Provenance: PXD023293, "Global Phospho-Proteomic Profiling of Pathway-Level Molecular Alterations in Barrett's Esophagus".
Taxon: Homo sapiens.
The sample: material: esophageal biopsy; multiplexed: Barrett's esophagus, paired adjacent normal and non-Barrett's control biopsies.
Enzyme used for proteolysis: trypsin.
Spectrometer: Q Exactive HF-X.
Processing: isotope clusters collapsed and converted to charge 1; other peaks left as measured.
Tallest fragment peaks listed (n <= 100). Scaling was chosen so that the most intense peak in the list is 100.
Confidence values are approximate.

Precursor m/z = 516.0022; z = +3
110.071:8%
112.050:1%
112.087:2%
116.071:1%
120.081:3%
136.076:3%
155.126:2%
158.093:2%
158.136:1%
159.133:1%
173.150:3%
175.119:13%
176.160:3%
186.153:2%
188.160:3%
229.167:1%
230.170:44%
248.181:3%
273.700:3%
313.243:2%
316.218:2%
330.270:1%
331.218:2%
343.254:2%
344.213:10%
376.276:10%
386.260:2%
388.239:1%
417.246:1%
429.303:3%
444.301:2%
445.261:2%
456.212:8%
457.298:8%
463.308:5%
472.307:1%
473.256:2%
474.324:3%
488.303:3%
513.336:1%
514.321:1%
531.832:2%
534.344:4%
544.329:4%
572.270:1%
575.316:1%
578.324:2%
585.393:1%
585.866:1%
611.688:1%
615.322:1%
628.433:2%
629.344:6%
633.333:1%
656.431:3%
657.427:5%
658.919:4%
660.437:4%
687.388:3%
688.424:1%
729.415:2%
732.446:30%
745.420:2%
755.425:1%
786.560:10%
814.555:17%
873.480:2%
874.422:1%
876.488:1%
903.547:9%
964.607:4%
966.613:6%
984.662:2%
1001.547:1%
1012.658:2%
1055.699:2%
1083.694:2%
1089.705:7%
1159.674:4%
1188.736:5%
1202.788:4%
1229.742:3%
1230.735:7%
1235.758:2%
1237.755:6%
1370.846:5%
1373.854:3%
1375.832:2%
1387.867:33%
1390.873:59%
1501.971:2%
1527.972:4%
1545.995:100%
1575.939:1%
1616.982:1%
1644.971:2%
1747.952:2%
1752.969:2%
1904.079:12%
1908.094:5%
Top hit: [+229.1629]-NLK[+229.1629]PTASK[+229.1629], probability 98%
Chemical formula: C61[13C]12H127N14[15N]3O18 | Calculated mass: 1544.9859 Da | Precursor error: -0.7 ppm | Matched intensity: 45% | Bonds covered: 6 of 7 | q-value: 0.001 | Protein's organism: Homo sapiens
Fragment ions: y1 376.276, y2 463.308, y3 534.344, y5 732.446, y6 1089.705, y7 1202.788, b1 344.213, b2 457.298, b3 814.555, b5 1012.658, b6 1083.694, b7^2 585.866, a1 316.218, a2 429.303, a3 786.560, a5 984.662, a6 1055.699, precursor 1545.995, cleaved tag 230.170